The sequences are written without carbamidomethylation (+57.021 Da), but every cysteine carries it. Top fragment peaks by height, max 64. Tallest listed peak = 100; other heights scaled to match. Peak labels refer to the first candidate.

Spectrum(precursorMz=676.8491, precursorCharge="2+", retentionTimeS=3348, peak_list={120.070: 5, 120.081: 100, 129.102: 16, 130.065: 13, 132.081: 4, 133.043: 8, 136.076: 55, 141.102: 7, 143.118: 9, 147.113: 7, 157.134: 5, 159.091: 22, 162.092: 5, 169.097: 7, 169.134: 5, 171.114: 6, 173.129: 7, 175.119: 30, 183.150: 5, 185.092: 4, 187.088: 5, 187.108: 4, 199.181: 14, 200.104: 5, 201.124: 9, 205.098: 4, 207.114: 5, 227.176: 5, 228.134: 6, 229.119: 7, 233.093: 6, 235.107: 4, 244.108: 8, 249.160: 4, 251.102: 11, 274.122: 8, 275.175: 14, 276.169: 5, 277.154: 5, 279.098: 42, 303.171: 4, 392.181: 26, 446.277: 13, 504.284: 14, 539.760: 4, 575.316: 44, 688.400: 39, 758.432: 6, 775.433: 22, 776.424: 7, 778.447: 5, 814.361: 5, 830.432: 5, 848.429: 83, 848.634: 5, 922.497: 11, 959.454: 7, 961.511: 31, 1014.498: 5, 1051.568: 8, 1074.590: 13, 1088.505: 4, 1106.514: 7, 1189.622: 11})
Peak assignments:
imm(C(cam)) 133.043
imm(Y) 136.076
internal GL-28 143.118
internal GL 171.114
y1 175.119
internal LL-28 199.181
internal DL-28 201.124
internal LL 227.176
internal DL 229.119
a2 251.102
internal LC 274.122
y2 276.169
b2 279.098
b3 392.181
y4 446.277
y5 575.316
y6 688.400
y7 848.429
y8 961.511
y9 1074.590
y10 1189.622
Putative IDs:
- YDLLCLEGLTR	0.99
Modifications: only the fixed ones | Elemental formula: C59H97N15O19S | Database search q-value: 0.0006

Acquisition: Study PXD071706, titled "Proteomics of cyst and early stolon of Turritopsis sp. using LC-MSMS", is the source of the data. The digestion used trypsin. Fragmentation was carried out by HCD, with LTQ Orbitrap as the instrument.